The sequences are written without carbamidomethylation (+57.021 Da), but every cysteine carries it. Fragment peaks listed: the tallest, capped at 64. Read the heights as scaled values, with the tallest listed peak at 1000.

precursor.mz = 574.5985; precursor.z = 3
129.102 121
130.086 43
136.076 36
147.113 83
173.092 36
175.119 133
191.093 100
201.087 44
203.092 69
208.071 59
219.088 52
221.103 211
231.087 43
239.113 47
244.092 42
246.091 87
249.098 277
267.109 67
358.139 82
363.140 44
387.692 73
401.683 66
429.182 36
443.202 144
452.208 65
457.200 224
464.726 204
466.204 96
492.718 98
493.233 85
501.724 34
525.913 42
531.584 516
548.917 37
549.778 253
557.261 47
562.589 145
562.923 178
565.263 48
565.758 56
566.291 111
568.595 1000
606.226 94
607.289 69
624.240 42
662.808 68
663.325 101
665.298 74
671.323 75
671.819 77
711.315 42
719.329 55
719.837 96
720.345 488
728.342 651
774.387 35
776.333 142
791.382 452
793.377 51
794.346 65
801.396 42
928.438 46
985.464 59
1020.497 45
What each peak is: 568.595 = prec-18^3, 728.342 = y13^2, 531.584 = y14^3, 720.345 = y6, 791.382 = y7, 249.098 = b2-18, 549.778 = y10^2, 457.200 = b8-18^2, 464.726 = y8^2, 776.333 = b7-18, 175.119 = y1, 663.325 = y5, 492.718 = b9-18^2, 466.204 = b8^2, 719.837 = y13-17^2, 606.226 = b5-18, 493.233 = y9^2, 358.139 = NQD internal, 671.819 = y12^2 13C, 671.323 = y12^2, 607.289 = y11^2, 662.808 = y12-17^2, 267.109 = b2, 794.346 = b7, 985.464 = y9, 719.329 = y13-18^2, 239.113 = a2, 928.438 = y8, 363.140 = b3-18, 244.092 = QD internal, 624.240 = b5, 501.724 = b9^2
Best candidate: [Acetyl]-SHNQDLGHAGSCLQR - fairly high
PTMs: acetylation on the N-terminus
Calculated mass: 1720.7700 Da
Precursor mass error: +2.1 ppm
Share of listed intensity explained: 71%
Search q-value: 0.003

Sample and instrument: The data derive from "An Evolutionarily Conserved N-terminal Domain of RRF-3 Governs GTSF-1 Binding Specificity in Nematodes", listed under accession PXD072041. The study's record names Caenorhabditis briggsae and Pristionchus pacificus. Sample details: material: whole animals (gravid adults); genotype: wild type; treatment: IgG control (rabbit IgG); time: adult; extract: immunoprecipitation. The enzyme used for digestion was trypsin. Mass spectrometer Q Exactive Plus, fragmentation HCD.